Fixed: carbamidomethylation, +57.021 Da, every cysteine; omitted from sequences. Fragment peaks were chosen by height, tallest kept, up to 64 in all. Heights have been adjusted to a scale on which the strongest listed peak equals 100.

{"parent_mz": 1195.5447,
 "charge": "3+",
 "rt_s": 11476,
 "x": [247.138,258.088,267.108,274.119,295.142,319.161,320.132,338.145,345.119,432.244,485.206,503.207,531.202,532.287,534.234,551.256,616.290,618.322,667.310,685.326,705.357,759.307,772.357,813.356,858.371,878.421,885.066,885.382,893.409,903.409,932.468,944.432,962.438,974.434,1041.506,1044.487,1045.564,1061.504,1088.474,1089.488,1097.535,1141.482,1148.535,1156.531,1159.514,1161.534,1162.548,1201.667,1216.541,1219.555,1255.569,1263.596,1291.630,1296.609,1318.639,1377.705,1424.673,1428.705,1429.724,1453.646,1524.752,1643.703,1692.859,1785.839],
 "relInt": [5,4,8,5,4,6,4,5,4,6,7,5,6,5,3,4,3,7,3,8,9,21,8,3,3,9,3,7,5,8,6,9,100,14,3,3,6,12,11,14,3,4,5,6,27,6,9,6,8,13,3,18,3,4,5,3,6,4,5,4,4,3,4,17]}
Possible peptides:
  HEAFSLSMANAGPNTNGSQFFITTVPCSWLDGK	very likely, 90%
PTMs: only the fixed ones
Elemental formula: C158H234N42O50S2
Calculated mass: 3583.6500 Da
Mass error: -10.5 ppm
Bonds covered: 18 of 32
Protein: Peptidyl-prolyl cis-trans isomerase (Q26565)
Protein positions: 90-122
Residues whose order the peaks leave open: H1-E2, S5-L6, P13-I22, P26-C27, D31-K33
Fragment assignments: 258.088 [internal PC]; 267.108 [b2]; 274.119 [internal SW]; 295.142 [internal FF]; 319.161 [y3]; 320.132 [b3-H2O]; 338.145 [b3]; 345.119 [internal PCS]; 432.244 [y4]; 485.206 [b4]; 531.202 [internal PCSW]; 618.322 [y5]; 667.310 [b6-H2O]; 685.326 [b6]; 705.357 [y6]; 759.307 [internal PCSWLD]; 772.357 [b7]; 813.356 [b16-NH3++]; 885.382 [b8-H2O]; 903.409 [b8]; 944.432 [y8-H2O]; 962.438 [y8]; 974.434 [b9]; 1044.487 [y9-NH3]; 1061.504 [y9]; 1088.474 [b10]; 1159.514 [b11]; 1161.534 [b22++]; 1162.548 [y10]; 1216.541 [b12]; 1263.596 [y11]

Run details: In terms of species, the sample is from Schistosoma mansoni. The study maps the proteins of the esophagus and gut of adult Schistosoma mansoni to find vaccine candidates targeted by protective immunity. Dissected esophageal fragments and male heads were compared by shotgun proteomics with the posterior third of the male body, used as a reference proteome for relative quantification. The protease used was trypsin.